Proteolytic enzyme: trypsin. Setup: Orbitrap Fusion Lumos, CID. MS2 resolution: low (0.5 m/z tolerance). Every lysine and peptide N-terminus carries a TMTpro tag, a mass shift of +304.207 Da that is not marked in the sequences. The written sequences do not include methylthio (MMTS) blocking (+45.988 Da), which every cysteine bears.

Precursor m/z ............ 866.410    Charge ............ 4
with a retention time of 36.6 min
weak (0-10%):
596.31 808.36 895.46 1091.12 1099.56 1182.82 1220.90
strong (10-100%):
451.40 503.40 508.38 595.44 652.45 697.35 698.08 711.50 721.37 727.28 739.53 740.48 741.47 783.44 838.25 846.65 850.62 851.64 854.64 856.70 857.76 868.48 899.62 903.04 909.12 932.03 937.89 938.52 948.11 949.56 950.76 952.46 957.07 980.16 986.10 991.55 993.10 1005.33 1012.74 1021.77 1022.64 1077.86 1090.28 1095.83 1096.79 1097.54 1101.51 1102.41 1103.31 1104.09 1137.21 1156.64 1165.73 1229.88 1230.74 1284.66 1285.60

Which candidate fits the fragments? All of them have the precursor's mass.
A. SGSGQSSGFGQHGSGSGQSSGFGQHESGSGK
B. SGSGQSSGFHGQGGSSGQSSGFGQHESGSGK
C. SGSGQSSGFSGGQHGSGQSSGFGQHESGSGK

Answer: A

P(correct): 0.99
Labelled peaks:
  739.53 y5
  1021.77 y19²⁺
  1229.88 b24²⁺
  711.50 b12²⁺
  1284.66 b11 or y24²⁺
  1090.28 y20²⁺
  652.45 y4
  721.37 b5
  740.48 y5 M+1
  993.10 y18²⁺
  949.56 y17²⁺
  595.44 y3
  1137.21 b22²⁺
  508.38 y2
  783.44 b14²⁺
  948.11 b18²⁺
  503.40 y7²⁺
  698.08 y11²⁺
  952.46 b8
  868.48 y6
  991.55 b19²⁺
  451.40 y1
  1156.64 b10
  1165.73 b23²⁺
  596.31 y3 M+1
  1182.82 y22²⁺
  1099.56 b9
  808.36 b6
  895.46 b7